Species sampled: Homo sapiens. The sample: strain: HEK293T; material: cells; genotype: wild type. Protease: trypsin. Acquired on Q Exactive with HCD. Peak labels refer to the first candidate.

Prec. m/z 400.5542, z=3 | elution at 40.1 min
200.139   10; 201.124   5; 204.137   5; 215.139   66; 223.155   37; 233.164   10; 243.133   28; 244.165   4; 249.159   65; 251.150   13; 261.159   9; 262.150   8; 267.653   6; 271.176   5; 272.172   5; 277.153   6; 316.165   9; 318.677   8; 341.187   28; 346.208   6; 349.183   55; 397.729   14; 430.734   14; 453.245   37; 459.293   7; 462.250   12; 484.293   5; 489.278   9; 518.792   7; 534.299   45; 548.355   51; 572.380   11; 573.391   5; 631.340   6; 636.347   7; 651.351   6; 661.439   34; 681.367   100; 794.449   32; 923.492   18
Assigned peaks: [(215.139, "IE-CO internal"), (233.164, "IF-CO internal"), (243.133, "IE internal"), (249.159, "a2"), (261.159, "IF internal"), (262.150, "y2"), (267.653, "y4^2+"), (277.153, "b2"), (341.187, "y5^2+"), (349.183, "y3"), (397.729, "y6^2+"), (453.245, "y7-H2O^2+"), (462.250, "y7^2+"), (518.792, "y8^2+"), (534.299, "y4"), (681.367, "y5"), (794.449, "y6"), (923.492, "y7")]
Best hit: YIEIFK(+57.02)SSR (prob. 0.90)
Mods: carbamidomethylation on K6; Formula: C55H86N14O16; Precursor error: +5.1 ppm; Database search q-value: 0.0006; Neutral mass: 1198.641 Da